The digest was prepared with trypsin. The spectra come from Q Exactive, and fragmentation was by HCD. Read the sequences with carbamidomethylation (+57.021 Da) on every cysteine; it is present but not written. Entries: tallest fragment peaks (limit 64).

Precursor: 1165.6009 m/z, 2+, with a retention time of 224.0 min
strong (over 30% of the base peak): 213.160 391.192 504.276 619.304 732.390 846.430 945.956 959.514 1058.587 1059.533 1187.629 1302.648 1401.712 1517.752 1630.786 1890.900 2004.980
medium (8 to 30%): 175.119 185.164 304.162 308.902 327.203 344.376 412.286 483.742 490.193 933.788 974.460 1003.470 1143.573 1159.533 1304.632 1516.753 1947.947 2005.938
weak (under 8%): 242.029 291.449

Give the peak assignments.
175.119 -> y1, 304.162 -> y2, 391.192 -> y3, 504.276 -> y4, 619.304 -> y5, 732.390 -> y6, 846.430 -> y7, 959.514 -> y8, 1058.587 -> y9, 1187.629 -> y10, 1302.648 -> y11, 1401.712 -> y12, 1516.753 -> y13, 1630.786 -> y14, 1890.900 -> y16, 945.956 -> y16²⁺, 1947.947 -> y17, 974.460 -> y17²⁺, 2004.980 -> y18, 1059.533 -> y19²⁺, 213.160 -> b2, 1143.573 -> b11, 185.164 -> a2, 327.203 -> VLN internal, 490.193 -> PYND internal, 1517.752 -> y13+i

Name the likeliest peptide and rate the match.
IVLGGPYNDVDEVLNLDLSER (very high)

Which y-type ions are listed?
y1, y2, y3, y4, y5, y6, y7, y8, y9, y10, y11, y12, y13, y14, y16, y17, y18 and y19.

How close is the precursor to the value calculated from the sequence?
The computed m/z is 1165.5974; the error is therefore +3.0 ppm.

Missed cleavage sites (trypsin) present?
Zero.

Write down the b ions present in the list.
b2 and b11.